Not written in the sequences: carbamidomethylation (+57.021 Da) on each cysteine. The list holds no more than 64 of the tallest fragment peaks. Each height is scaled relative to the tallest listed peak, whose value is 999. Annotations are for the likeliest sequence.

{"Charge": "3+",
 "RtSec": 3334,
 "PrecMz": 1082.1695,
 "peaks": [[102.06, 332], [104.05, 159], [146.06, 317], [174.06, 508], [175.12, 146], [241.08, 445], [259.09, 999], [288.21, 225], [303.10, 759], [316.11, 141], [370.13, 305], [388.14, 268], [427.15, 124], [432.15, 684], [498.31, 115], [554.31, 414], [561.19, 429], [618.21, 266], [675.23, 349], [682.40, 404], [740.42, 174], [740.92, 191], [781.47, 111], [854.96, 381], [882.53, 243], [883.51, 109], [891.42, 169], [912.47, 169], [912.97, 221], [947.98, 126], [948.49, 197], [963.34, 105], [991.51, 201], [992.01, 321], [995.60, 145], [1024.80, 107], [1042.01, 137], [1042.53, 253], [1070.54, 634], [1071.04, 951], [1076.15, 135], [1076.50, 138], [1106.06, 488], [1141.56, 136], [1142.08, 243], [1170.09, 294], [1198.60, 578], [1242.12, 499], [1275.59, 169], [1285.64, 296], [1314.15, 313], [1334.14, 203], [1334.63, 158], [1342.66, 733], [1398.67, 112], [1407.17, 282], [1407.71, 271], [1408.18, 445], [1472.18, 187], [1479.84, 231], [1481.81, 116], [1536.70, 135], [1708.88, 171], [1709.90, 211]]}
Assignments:
  259.09 internal-EE
  1071.04 y21++ M+1
  303.10 b2+
  1342.66 y29++
  432.15 b3+
  1070.54 y21++
  1198.60 y25++
  174.06 b1+
  1242.12 y26++
  1106.06 y22++
  241.08 internal-EE-H2O
  561.19 b4+
  554.31 y4+
  682.40 y5+
  854.96 y16++
  675.23 b6+
  102.06 E immonium
  992.01 y19++ M+1
  146.06 a1+
  1314.15 y28++
  370.13 internal-EEE-H2O
  1285.64 y27++
  1170.09 y24++
  1407.17 y30++
  388.14 internal-EEE
  618.21 b5+
  882.53 y7+
  1479.84 y13+
  288.21 y2+
  912.97 y17++ M+1
  1334.14 y29-NH3++
  991.51 y19++
  948.49 y18++ M+1
  740.92 y13++ M+1
  740.42 y13++
  1708.88 y16+
  912.47 y17++
  104.05 M immonium
  175.12 y1+
  995.60 y8+
  316.11 internal-EEG
  1076.50 p-NH3+++
  1042.01 y20++
  1141.56 y23++
  1076.15 p-H2O+++
  947.98 y18++
  498.31 y8++
  1398.67 y30-NH3++
  781.47 y6+
  963.34 b10+
Candidate: (ac)-MEEEGGSSGGAAGTSADGGDGGEQLLTVKHELR
Confidence in the match: 99%
Calculated mass: 3243.4586 Da; Error: +8.6 ppm; Matched intensity: 86%; Source protein: Ribosomal protein S6 kinase alpha-5 (RPS6KA5, O75582); Position in protein: 1-33; Precursor neutral mass: 3243.487 Da; Order taken from the database: G18-D20, G21-L25, H30-E31

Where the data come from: The sample derives from Homo sapiens. Sample conditions: extract: whole proteome; method: triplex SILAC (light/medium/heavy), basic reversed-phase fractionation, Q Exactive; silac mix: light DMSO, medium lenalidomide 1 uM, heavy lenalidomide 10 uM; fraction: 14. Digestion of the proteins employed trypsin. Precursors were fragmented using HCD.